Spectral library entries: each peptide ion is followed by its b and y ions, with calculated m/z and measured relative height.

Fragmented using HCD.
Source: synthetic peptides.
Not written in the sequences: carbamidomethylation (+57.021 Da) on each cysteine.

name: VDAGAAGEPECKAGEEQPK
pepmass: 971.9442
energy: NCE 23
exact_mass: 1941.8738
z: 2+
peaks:
> 244.166;24 (y2)
> 501.267;6 (y4)
> 542.257;6 (b7)
> 671.299;25 (b8)
> 729.830;12 (y13^2+)
> 765.349;14 (y14^2+)
> 800.867;5 (y15^2+)
> 829.378;13 (y16^2+)
> 850.365;9 (b17^2+)
> 864.896;100 (y17^2+)
> 922.410;7 (y18^2+)
> 1046.494;5 (y9)
> 1185.521;6 (b12)
> 1256.558;8 (b13)
> 1272.589;75 (y11)
> 1401.631;7 (y12)
> 1442.622;5 (b15)
> 1458.653;17 (y13)
> 1529.690;8 (y14)
> 1571.664;8 (b16)
> 1699.723;22 (b17)
//

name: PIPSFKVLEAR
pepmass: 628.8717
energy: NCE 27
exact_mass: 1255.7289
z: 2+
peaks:
> 211.144;8 (b2)
> 246.156;5 (y2)
> 475.277;2 (y8^2+)
> 488.283;1 (y4)
> 523.803;100 (y9^2+)
> 580.345;4 (y10^2+)
> 587.351;3 (y5)
> 715.446;2 (y6)
> 862.515;2 (y7)
> 949.547;2 (y8)
> 1046.599;24 (y9)
//

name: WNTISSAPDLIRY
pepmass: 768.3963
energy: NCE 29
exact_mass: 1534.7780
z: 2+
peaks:
> 301.130;39 (b2)
> 338.182;9 (y2)
> 388.719;2 (y6^2+)
> 402.177;31 (b3)
> 451.266;4 (y3)
> 515.261;2 (b4)
> 564.350;15 (y4)
> 679.377;2 (y5)
> 776.430;59 (y6)
> 847.467;22 (y7)
> 934.499;32 (y8)
> 1021.531;100 (y9)
> 1134.615;28 (y10)
> 1235.663;33 (y11)
> 1349.706;8 (y12)
//

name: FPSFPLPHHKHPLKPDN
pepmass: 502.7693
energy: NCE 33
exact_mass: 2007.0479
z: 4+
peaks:
> 133.061;36 (y1)
> 245.128;26 (b2)
> 248.088;4 (y2)
> 332.160;26 (b3)
> 342.190;78 (y6^2+)
> 345.140;75 (y3)
> 410.719;8 (y7^2+)
> 440.570;23 (y11^3+)
> 462.242;7 (b8^2+)
> 473.235;24 (y4)
> 479.229;14 (b4)
> 510.616;53 (y13^3+)
> 543.296;23 (y9^2+)
> 559.639;24 (y14^3+)
> 576.282;7 (b5)
> 586.320;12 (y5)
> 588.650;13 (y15^3+)
> 594.819;10 (b10^2+)
> 611.826;17 (y10^2+)
> 621.000;17 (y16^3+)
> 660.352;100 (y11^2+)
> 683.372;43 (y6)
> 689.366;7 (b6)
> 716.894;7 (y12^2+)
> 765.420;71 (y13^2+)
> 820.431;10 (y7)
> 838.955;5 (y14^2+)
> 882.471;9 (y15^2+)
> 948.526;5 (y8)
> 1085.585;7 (y9)
//

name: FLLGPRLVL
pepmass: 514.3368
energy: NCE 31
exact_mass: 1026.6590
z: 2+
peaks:
> 132.102;4 (y1)
> 231.170;1 (y2)
> 261.160;30 (b2)
> 299.208;2 (y5^2+)
> 374.244;1 (b3)
> 384.261;1 (y7^2+)
> 597.408;15 (y5)
> 654.430;48 (y6)
> 684.419;1 (b6)
> 767.514;100 (y7)
> 797.503;2 (b7)
> 880.598;10 (y8)
> 896.572;3 (b8)
//

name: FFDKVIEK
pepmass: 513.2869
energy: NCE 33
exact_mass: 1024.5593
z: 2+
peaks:
> 147.113;37 (y1)
> 276.155;19 (y2)
> 295.144;14 (b2)
> 308.705;1 (y5^2+)
> 366.219;7 (y6^2+)
> 389.239;30 (y3)
> 410.171;12 (b3)
> 439.753;40 (y7^2+)
> 488.308;22 (y4)
> 538.266;9 (b4)
> 616.403;26 (y5)
> 637.334;23 (b5)
> 731.430;100 (y6)
> 750.419;13 (b6)
> 878.498;45 (y7)
//

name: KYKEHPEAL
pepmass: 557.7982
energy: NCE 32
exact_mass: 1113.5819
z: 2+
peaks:
> 132.102;16 (y1)
> 203.139;20 (y2)
> 292.166;21 (b2)
> 332.182;4 (y3)
> 392.211;6 (b6^2+)
> 420.261;9 (b3)
> 429.234;97 (y4)
> 456.732;79 (b7^2+)
> 492.251;62 (b8^2+)
> 493.751;6 (y8^2+)
> 566.293;19 (y5)
> 686.362;100 (b5)
> 695.336;12 (y6)
> 783.415;5 (b6)
> 823.431;58 (y7)
> 912.457;15 (b7)
> 983.495;6 (b8)
> 986.494;81 (y8)
//

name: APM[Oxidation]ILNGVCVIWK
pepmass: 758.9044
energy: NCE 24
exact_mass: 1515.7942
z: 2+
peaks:
> 147.113;17 (y1)
> 169.097;12 (b2)
> 316.133;22 (b3)
> 333.192;60 (y2)
> 429.217;49 (b4)
> 446.276;24 (y3)
> 488.258;2 (y8^2+)
> 542.301;45 (b5)
> 545.345;7 (y4)
> 656.344;23 (b6)
> 674.859;20 (y11^2+)
> 705.375;26 (y5)
> 713.365;4 (b7)
> 723.386;100 (y12^2+)
> 804.444;10 (y6)
> 812.433;9 (b8)
> 861.465;47 (y7)
> 972.464;4 (b9)
> 975.508;88 (y8)
> 1071.533;12 (b10)
> 1088.592;60 (y9)
> 1184.617;19 (b11)
> 1201.676;30 (y10)
> 1348.712;15 (y11)
> 1370.696;4 (b12)
//

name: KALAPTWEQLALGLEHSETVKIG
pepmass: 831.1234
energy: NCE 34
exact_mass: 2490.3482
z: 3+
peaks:
> 189.123;32 (y2)
> 200.139;15 (b2)
> 313.223;22 (b3)
> 317.218;44 (y3)
> 384.261;100 (b4)
> 416.287;2 (y4)
> 435.738;7 (y8^2+)
> 449.245;7 (b8^2+)
> 513.274;12 (b9^2+)
> 517.334;5 (y5)
> 556.801;2 (y10^2+)
> 569.816;10 (b10^2+)
> 582.361;15 (b6)
> 585.312;2 (y11^2+)
> 605.335;7 (b11^2+)
> 733.409;10 (y7)
> 768.440;24 (b7)
> 870.468;12 (y8)
> 897.483;22 (b8)
> 923.497;7 (b17^2+)
> 955.505;5 (y17^2+)
> 988.018;12 (b18^2+)
> 999.511;10 (y9)
> 1025.542;34 (b9)
> 1038.542;17 (b19^2+)
> 1054.555;10 (y19^2+)
> 1088.076;10 (b20^2+)
> 1112.595;5 (y10)
> 1138.625;7 (b10)
> 1169.616;22 (y11)
> 1209.663;12 (b11)
> 1282.700;12 (y12)
> 1353.737;7 (y13)
//

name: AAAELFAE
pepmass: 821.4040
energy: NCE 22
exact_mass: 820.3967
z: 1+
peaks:
> 148.060;2 (y1)
> 219.098;2 (y2)
> 343.161;9 (b4)
> 366.166;4 (y3)
> 456.245;50 (b5)
> 479.250;14 (y4)
> 603.314;100 (b6)
> 608.293;7 (y5)
> 674.351;81 (b7)
> 679.330;6 (y6)
//

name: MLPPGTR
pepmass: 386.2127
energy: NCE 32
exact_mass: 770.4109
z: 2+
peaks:
> 175.119;16 (y1)
> 215.624;29 (y4^2+)
> 245.132;7 (b2)
> 264.150;78 (y5^2+)
> 333.188;8 (y3)
> 430.241;100 (y4)
> 527.294;97 (y5)
> 640.378;4 (y6)
//

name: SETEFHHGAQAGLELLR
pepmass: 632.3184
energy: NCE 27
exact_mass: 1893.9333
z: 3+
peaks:
> 175.119;5 (y1)
> 217.082;41 (b2)
> 288.203;3 (y2)
> 318.130;7 (b3)
> 322.211;1 (y5^2+)
> 401.287;7 (y3)
> 434.683;2 (b7^2+)
> 447.172;3 (b4)
> 450.269;2 (y8^2+)
> 463.194;3 (b8^2+)
> 498.712;8 (b9^2+)
> 530.330;15 (y4)
> 562.741;31 (b10^2+)
> 582.828;18 (y11^2+)
> 598.260;15 (b11^2+)
> 626.771;12 (b12^2+)
> 643.414;9 (y5)
> 651.357;17 (y12^2+)
> 683.313;3 (b13^2+)
> 700.435;35 (y6)
> 724.891;28 (y13^2+)
> 731.299;2 (b6)
> 747.834;4 (b14^2+)
> 771.472;27 (y7)
> 789.413;23 (y14^2+)
> 804.376;2 (b15^2+)
> 839.937;100 (y15^2+)
> 868.358;3 (b7)
> 899.531;8 (y8)
> 904.458;2 (y16^2+)
> 970.568;2 (y9)
> 996.417;5 (b9)
> 1027.589;11 (y10)
> 1164.648;6 (y11)
//